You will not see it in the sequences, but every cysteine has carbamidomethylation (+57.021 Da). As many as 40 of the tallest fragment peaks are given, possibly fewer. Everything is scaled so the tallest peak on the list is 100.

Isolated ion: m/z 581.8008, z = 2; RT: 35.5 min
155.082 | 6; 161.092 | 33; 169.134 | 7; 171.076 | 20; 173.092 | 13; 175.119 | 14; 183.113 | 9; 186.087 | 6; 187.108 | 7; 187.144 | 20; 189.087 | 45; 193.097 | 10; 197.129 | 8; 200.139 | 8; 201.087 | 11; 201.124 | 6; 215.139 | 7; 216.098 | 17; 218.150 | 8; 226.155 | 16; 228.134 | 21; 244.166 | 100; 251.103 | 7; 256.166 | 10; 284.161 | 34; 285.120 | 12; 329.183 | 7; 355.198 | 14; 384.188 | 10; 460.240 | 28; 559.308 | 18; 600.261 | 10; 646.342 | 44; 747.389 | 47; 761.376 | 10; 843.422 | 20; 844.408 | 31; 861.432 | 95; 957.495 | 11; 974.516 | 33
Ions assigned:
| m/z | ion |
|---|---|
| 161.092 | a2 |
| 171.076 | b2-H2O |
| 187.108 | SV internal |
| 187.144 | TI-CO internal |
| 189.087 | b2 |
| 197.129 | TI-H2O internal |
| 200.139 | IN-CO internal |
| 215.139 | TI internal |
| 216.098 | NT internal |
| 226.155 | y2-H2O |
| 228.134 | IN internal |
| 244.166 | y2 |
| 284.161 | b3-H2O |
| 329.183 | TIN internal |
| 355.198 | y3-H2O |
| 460.240 | y4 |
| 559.308 | y5 |
| 646.342 | y6 |
| 747.389 | y7 |
| 843.422 | y8-H2O |
| 844.408 | y8-NH3 |
| 861.432 | y8 |
| 957.495 | y9-NH3 |
| 974.516 | y9 |
Call: STINTSVSEPK
Chance of being right: 0.99
Modifications: none
Elemental formula: C48H83N13O20
Bond coverage: 7 of 10
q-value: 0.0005
Neutral mass: 1161.587 Da
Residues whose order the peaks leave open: S1-T2, S8-E9, P10-K11

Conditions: The enzyme used for digestion was trypsin. Spectra were acquired on Q Exactive.